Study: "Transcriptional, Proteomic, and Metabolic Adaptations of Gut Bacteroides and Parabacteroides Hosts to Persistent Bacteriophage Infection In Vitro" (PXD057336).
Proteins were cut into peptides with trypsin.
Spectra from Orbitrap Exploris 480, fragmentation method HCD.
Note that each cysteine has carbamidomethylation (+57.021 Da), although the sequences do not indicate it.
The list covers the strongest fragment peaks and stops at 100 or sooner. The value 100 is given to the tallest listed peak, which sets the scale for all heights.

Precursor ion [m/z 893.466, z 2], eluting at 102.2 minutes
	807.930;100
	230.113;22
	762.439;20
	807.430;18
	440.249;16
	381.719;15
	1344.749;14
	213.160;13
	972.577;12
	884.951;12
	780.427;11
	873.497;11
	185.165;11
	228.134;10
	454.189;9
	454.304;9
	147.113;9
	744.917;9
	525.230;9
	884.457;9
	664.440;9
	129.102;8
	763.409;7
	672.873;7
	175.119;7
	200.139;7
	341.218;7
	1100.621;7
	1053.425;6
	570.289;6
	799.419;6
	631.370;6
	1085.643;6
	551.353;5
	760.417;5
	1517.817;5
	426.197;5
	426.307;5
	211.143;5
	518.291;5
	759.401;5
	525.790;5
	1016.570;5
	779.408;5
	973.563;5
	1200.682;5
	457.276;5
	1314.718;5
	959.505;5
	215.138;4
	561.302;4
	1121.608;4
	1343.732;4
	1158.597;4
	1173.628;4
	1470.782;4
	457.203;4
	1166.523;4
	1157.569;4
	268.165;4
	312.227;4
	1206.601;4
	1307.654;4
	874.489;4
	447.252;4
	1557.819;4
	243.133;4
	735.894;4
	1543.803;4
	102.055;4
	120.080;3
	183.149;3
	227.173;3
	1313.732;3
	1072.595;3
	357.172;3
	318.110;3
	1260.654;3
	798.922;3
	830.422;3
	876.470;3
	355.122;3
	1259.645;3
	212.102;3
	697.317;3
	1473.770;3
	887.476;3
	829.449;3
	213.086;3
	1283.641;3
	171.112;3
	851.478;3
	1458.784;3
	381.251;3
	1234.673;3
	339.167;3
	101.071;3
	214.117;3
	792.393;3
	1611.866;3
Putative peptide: EINDNDIVLEIASNVK
Confidence in the match: 99%
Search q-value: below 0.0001 | From protein: Sec translocon accessory complex subunit YajC (yajC, A0A139KML9) | Taxon: Bacteroides intestinalis | Residues the ladder does not order: E1-I2, S13-V15
Matched peaks: 972.577 (y9), 884.951 (p-17(2+)), 873.497 (y8), 454.189 (b4-18), 147.113 (y1), 884.457 (p-18(2+)), 129.102 (y1-18), 763.409 (y14-18(2+)), 631.370 (y6), 1085.643 (y10), 760.417 (y7), 518.291 (y5), 1200.682 (y11), 1314.718 (y12), 215.138 (a2), 447.252 (y4), 243.133 (b2), 1543.803 (y14), 102.055 (a1), 357.172 (b3), 339.167 (b3-18)